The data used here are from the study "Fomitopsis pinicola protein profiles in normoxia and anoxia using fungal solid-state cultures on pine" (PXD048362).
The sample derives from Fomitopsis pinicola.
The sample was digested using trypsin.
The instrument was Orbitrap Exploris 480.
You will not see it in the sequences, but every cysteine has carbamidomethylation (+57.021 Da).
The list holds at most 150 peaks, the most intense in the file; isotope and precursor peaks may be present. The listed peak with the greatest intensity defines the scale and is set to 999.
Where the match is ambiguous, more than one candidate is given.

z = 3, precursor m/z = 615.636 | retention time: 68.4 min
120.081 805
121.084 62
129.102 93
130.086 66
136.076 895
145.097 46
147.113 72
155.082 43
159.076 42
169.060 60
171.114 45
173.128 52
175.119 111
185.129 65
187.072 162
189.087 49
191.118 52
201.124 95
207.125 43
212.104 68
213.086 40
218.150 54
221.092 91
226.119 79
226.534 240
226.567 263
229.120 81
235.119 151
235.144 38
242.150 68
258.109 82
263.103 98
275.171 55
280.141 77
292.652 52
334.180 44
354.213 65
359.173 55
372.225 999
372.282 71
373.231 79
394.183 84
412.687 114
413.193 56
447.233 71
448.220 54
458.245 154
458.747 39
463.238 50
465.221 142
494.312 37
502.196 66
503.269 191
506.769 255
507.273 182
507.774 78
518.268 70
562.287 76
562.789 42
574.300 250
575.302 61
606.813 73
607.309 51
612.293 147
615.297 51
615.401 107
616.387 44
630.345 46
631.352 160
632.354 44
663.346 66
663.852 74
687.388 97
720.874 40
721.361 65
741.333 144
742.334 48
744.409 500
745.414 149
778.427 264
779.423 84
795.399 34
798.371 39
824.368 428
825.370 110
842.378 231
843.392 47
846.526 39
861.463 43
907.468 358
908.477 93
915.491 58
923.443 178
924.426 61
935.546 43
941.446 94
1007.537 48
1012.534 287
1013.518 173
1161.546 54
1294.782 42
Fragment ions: 175.119 y1 +R, 447.233 y4 +SGQ, 518.268 y5 +A, 631.352 y6 +L, 778.427 y7 +F, 915.491 y8 +H, 458.245 y8 2+, 1012.534 y9 +P, 506.769 y9 2+, 606.813 y11 2+ +AE, 663.346 y12 2+ +L, 720.874 y13 2+ +D, 187.072 b2 +EG, 258.109 b3 +A, 562.287 y10-H2O 2+, 169.060 b2-H2O, 502.196 b5-H2O, 159.076 a2, 120.081 Imm-F, 121.084 Imm-F isotope, 458.747 y8 2+ isotope, 507.273 y9 2+ isotope, 507.774 y9 2+ 2nd isotope, 562.789 y10-H2O 2+ isotope, 607.309 y11 2+ isotope, 632.354 y6 isotope, 663.852 y12 2+ isotope
Ranked matches:
1) EGAFDLAEPHFLASGQR	0.99
Calculated mass: 1843.8853 Da
Matched intensity: 28%
Bonds covered: 12 of 16
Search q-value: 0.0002
Precursor neutral mass: 1843.886 Da
Order not shown by the fragments: E1-G2, A7-E8, S14-Q16